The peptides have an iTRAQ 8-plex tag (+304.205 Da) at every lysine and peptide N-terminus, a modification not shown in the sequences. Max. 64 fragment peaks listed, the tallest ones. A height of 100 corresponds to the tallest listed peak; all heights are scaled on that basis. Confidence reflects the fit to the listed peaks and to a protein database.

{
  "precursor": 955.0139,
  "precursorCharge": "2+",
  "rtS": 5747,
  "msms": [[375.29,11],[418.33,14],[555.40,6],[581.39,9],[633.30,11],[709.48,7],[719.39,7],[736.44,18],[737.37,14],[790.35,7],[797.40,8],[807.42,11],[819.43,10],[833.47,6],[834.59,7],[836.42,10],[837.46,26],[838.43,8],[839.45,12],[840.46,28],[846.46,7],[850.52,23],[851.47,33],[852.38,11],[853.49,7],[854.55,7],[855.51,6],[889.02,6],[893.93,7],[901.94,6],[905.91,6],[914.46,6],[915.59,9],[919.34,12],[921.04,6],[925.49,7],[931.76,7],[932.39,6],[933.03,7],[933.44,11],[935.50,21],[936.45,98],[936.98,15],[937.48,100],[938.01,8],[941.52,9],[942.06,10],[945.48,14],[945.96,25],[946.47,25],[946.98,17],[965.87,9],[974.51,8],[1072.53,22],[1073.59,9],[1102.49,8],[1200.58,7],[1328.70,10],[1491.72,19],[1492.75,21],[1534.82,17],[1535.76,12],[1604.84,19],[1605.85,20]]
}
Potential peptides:
#1 LYQQHGAGLFDVTR (confident)
Intensity explained: 30%
Cleavages seen: 7 of 13
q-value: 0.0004
Protein's organism: Homo sapiens
Precursor neutral mass: 1908.013 Da
Order taken from the database: G6-A7, G8-D11, V12-R14
Labelled peaks: 837.46 b4; 945.96 parent-H2O^2+; 1072.53 y10; 935.50 y9; 1492.75 y13 isotope; 1491.72 y13; 1534.82 b11; 418.33 b1; 1535.76 b11 isotope; 807.42 y7; 375.29 y3; 819.43 b4-H2O; 1328.70 y12; 581.39 b2; 1073.59 y10 isotope; 1102.49 b7; 974.51 b5; 838.43 b4 isotope; 1200.58 y11; 790.35 y7-NH3; 709.48 b3

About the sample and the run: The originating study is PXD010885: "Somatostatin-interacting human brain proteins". In terms of species, the sample is from Homo sapiens. Sample conditions: material: brain frontal lobe extract; clinical group: non-dementia postmortem; extract: streptavidin affinity capture eluate with biotinylated somatostatin peptide baits; mixed baits: SST28, SST14, SST14Δ7–10 control. enzyme=trypsin. The peptide ions were fragmented by CID; the mass spectrometer was Orbitrap Fusion ETD. Fragment tolerance: 0.5 m/z.